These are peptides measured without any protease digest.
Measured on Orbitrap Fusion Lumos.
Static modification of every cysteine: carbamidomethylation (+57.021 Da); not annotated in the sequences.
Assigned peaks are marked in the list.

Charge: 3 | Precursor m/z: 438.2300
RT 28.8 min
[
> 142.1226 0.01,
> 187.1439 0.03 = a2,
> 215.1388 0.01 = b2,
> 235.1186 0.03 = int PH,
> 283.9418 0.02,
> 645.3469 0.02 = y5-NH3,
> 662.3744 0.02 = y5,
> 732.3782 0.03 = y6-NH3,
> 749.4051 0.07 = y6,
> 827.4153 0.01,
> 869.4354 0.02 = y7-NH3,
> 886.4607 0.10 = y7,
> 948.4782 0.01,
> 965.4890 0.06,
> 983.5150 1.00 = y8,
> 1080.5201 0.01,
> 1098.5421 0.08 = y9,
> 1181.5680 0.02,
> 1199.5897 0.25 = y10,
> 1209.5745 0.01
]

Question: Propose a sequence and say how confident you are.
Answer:
#1 ITDPHSPSRFR - 99%

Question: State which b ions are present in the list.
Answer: b2.

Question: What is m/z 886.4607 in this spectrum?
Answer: The identity of the m/z 886.4607 peak is y7: the last 7 residues (HSPSRFR), charge 1+.

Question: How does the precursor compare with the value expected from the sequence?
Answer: The m/z should be 438.2301 in theory, so the error is -0.2 ppm.

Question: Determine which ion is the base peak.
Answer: Assignment for m/z 983.5150: y8, i.e. the last 8 residues (PHSPSRFR), charge 1+.